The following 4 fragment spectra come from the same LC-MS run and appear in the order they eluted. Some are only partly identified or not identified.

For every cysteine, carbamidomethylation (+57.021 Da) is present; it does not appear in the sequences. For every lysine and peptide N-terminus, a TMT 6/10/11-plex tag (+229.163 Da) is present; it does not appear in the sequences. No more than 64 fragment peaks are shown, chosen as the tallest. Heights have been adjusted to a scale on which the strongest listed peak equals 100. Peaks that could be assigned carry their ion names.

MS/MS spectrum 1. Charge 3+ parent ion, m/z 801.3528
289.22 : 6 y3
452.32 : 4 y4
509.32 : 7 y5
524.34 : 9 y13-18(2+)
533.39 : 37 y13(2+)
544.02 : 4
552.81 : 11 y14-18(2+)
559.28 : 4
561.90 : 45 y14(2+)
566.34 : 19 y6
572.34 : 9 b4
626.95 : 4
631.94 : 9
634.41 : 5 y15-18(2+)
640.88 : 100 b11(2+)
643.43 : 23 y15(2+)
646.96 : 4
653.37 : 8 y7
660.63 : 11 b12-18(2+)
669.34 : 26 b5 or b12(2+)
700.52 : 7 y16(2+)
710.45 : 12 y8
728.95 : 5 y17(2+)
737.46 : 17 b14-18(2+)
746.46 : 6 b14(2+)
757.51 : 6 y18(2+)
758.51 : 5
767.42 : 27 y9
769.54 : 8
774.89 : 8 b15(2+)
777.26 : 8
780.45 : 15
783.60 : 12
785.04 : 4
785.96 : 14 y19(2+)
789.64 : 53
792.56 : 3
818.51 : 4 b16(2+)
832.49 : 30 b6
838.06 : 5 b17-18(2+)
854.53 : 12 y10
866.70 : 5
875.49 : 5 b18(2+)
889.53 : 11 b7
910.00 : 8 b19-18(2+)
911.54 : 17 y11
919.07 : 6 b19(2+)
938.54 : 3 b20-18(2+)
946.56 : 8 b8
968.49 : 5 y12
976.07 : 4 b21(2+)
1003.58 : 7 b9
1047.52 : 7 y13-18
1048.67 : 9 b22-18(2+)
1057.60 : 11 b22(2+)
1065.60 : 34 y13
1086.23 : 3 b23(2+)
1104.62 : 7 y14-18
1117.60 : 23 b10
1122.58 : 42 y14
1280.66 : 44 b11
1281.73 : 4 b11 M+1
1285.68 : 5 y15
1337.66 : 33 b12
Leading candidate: N[-17.0265]MGGPYGGGNYGPGGSGGSGGYGGR
Confidence in the match: 70%
Other possibilities: none close

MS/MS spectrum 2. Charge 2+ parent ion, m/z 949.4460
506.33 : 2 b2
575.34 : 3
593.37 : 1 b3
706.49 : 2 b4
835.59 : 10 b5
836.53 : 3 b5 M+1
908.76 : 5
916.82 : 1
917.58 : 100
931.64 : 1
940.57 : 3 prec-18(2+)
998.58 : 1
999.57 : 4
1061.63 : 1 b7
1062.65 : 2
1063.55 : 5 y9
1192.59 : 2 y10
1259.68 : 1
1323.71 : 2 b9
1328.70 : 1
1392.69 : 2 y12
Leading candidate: FESLEPEM[+15.9949]N[+0.9840]NQASR
Confidence in the match: 80%
Other possibilities: none close

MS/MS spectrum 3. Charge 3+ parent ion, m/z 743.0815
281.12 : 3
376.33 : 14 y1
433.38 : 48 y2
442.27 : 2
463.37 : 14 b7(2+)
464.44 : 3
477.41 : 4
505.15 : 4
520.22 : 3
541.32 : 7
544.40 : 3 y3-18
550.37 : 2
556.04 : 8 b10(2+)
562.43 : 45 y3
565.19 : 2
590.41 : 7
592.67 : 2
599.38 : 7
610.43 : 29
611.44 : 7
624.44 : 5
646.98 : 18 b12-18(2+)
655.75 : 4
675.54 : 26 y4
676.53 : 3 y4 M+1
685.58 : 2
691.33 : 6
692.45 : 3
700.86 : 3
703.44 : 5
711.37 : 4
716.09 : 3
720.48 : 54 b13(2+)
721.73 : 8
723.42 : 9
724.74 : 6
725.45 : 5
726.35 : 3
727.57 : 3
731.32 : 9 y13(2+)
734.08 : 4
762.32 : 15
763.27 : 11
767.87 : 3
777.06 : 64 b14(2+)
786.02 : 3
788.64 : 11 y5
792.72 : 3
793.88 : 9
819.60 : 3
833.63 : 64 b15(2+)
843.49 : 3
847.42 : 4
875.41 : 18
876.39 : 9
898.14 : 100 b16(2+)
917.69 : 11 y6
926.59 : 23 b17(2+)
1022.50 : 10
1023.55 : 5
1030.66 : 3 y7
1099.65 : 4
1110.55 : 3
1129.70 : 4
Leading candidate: VSHVS[+27.9949]TGGGASLELLEGK
Confidence in the match: 35%
Other possibilities: VS[+27.9949]HVSTGGGASLELLEGK (35%); VSHVST[+27.9949]GGGASLELLEGK (15%)
The doubt is over which residue is modified.

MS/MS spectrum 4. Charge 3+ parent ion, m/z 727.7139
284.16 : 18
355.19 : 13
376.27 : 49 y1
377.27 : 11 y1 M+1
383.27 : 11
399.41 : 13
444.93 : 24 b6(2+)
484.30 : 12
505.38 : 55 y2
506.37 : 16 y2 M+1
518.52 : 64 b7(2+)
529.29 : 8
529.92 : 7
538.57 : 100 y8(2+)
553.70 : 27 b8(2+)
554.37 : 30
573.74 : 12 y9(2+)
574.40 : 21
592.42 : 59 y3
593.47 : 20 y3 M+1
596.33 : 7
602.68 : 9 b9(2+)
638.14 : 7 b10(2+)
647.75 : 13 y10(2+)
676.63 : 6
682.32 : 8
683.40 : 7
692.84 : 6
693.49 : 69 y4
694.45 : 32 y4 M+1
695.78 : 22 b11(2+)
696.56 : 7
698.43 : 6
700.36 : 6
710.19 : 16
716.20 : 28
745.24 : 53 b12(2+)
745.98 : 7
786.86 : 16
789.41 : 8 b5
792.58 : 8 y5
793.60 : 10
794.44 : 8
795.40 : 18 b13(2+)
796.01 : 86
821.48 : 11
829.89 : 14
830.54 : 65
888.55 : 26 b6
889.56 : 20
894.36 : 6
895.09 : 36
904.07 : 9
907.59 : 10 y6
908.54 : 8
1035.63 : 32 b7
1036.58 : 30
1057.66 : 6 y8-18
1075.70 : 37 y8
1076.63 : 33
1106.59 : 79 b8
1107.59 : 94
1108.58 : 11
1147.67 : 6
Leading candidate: LGNN[+0.9840]CVFAPADVTSEK
Confidence in the match: 50%
Other possibilities: LGN[+0.9840]NCVFAPADVTSEK (45%)
The doubt is over which residue is modified.
Species: Homo sapiens

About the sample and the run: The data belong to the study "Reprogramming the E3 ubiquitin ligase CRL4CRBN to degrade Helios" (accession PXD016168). This sample is of Homo sapiens origin. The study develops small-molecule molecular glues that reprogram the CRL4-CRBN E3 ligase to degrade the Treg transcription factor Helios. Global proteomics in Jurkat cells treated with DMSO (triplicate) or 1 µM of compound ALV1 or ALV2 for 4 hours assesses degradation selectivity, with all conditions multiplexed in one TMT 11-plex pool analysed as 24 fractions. Recorded for this sample: run type: fraction series; strain: Jurkat; material: cells; health: T-cell acute lymphoblastic leukemia cell line; time: 4 hours; tmt channels: vehicle (DMSO) x3, ALV1 1 µM, ALV2 1 µM; fraction: 13. The sample was digested using trypsin. Acquisition details: instrument Orbitrap Fusion Lumos, fragmentation CID. Fragment masses are of low resolution, good to about 0.5 m/z.